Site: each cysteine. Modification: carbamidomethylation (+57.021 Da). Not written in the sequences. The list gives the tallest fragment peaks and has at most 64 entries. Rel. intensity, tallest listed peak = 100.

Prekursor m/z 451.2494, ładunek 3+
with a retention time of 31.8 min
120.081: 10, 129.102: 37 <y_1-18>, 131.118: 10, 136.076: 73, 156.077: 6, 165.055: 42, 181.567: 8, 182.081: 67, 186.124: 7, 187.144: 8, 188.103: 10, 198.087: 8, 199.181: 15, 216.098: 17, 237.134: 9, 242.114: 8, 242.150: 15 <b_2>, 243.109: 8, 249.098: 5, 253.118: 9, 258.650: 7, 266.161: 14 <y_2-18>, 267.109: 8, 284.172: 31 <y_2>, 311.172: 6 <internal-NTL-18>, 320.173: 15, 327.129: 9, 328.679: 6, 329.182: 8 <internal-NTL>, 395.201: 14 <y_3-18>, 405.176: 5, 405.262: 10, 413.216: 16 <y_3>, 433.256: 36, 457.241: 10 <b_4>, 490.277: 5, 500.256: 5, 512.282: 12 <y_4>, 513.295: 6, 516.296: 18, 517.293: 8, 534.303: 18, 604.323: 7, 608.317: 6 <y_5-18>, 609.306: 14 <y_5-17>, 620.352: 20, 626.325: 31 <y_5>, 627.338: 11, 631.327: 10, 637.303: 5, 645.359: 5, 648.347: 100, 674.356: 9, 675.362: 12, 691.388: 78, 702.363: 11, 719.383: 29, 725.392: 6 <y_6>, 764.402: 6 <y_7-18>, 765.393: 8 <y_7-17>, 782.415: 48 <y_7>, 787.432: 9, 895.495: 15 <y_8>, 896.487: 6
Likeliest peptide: IQNTLGVNVEHK [very high]
PTMs: none
Molecular formula: C58H98N18O19
Monoisotopic mass: 1350.7256 Da
Intensity explained: 27%
Bonds covered: 8 of 11
Protein: Alkyldihydroxyacetonephosphate synthase, peroxisomal (AGPS, O00116)
Species: Homo sapiens
Measured neutral mass: 1350.726 Da
Termini: one end was not made by the enzyme
Stretches of unproven order: I1-Q2, N3-T4, H11-K12

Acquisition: Material from Homo sapiens was analysed. The digestion used chymotrypsin. Run on Orbitrap Eclipse, fragmented with HCD.